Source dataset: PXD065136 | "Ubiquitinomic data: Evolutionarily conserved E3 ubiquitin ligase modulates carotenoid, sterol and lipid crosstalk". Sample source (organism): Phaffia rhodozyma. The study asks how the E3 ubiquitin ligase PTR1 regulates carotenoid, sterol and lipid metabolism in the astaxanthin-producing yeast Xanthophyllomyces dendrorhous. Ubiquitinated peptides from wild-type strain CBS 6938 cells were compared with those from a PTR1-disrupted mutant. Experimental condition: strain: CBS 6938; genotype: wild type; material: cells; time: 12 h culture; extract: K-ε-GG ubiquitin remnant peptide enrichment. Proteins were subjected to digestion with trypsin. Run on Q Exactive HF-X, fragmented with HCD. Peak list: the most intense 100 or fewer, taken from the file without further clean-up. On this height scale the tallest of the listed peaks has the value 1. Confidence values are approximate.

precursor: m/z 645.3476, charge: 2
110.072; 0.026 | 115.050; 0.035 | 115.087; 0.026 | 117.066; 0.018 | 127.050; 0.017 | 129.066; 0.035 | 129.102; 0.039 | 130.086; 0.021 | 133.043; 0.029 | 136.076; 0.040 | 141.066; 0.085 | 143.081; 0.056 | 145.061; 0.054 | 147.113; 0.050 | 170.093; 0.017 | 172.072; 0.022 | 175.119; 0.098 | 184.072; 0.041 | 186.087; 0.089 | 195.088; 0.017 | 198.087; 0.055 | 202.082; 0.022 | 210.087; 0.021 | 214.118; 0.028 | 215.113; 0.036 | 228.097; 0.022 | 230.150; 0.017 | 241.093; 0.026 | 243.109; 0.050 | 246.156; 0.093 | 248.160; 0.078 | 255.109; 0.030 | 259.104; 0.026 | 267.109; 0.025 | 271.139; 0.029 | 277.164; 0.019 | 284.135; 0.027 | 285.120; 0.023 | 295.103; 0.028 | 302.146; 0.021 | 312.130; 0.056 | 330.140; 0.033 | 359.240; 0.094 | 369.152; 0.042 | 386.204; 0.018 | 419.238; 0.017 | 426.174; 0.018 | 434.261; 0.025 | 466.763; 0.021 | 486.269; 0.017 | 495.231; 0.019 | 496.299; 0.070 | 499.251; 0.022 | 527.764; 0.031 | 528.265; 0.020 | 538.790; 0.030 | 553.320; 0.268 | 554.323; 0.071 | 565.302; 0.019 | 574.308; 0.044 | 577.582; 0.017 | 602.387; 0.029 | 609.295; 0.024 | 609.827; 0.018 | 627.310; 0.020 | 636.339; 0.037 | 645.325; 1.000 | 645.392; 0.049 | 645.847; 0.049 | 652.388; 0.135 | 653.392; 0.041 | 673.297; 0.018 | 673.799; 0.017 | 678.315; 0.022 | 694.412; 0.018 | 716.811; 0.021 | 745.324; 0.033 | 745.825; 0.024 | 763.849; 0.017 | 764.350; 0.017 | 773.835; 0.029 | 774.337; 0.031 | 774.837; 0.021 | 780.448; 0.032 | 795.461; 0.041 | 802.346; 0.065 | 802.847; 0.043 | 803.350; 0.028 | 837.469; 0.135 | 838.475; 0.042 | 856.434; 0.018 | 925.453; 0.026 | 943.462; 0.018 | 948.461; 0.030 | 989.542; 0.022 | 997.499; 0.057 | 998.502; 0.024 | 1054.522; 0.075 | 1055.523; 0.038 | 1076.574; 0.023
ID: AAASGHTFLSVTK
Assignment confidence: 99%
Modifications: none | Elemental formula: C57H92N16O18 | Calculated monoisotopic mass: 1288.6776 Da | Precursor error: +2.4 ppm | Explained intensity: 15% | Bonds covered: 11 of 12 | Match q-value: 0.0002 | Source protein: Phospho-2-dehydro-3-deoxyheptonate aldolase (A0A0F7SPP3) | Position in protein: 213-225 | Measured neutral mass: 1288.681 Da | Order taken from the database: F8-L9
Interpreted peaks: y1 (147.113), y2 (248.160), y4 (434.261), y6 (694.412), y7 (795.461), y8 2+ (466.763), y9 (989.542), y10 (1076.574), y10 2+ (538.790), y11 2+ (574.308), y12 2+ (609.827), b2 (143.081), b3 (214.118), b6 (495.231), b9 (856.434), b10 (943.462), y1-H2O (129.102), y1-NH3 (130.086), y2-H2O (230.150), y9-H2O 2+ (486.269), y11-H2O 2+ (565.302), b10-H2O (925.453), a2 (115.087), precursor-H2O 2+ (636.339), imm. H (110.072)